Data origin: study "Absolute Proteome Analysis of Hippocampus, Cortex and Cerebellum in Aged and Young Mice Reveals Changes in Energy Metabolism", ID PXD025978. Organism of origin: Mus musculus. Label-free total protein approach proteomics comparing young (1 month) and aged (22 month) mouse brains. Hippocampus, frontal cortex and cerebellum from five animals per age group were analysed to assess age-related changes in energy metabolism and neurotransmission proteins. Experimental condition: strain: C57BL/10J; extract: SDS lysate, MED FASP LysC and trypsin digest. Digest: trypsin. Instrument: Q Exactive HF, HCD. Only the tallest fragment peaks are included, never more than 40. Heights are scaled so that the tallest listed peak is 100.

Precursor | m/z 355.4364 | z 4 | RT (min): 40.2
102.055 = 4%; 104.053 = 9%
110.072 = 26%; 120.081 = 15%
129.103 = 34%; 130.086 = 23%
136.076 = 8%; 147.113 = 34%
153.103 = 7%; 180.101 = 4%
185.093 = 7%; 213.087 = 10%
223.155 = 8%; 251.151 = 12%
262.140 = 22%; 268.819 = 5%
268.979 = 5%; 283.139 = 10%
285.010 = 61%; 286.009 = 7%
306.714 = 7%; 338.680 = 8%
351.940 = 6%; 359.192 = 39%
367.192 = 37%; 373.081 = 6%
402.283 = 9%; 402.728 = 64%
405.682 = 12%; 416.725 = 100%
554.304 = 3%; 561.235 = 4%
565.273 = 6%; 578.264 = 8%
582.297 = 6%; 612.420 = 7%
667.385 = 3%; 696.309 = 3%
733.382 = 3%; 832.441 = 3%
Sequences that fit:
#1 HLGRPDGVPMPDK (prob. 99%)
Modifications: none
Calculated mass: 1417.7136 Da
Precursor mass error: +2.0 ppm
Intensity explained: 59%
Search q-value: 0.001
From protein: Phosphoglycerate kinase 1 (Pgk1, P09411)
Organism: Mus musculus
Precursor neutral mass: 1417.716 Da
Matched peaks: {"147.113": "y1", "262.140": "y2", "359.192": "y3", "180.101": "y3²⁺", "251.151": "b2", "338.680": "b6²⁺", "733.382": "b7", "367.192": "b7²⁺", "832.441": "b8", "416.725": "b8²⁺", "129.103": "y1-H2O", "130.086": "y1-NH3", "223.155": "a2", "185.093": "PD-CO internal", "213.087": "PD internal", "104.053": "imm. M", "110.072": "imm. H"}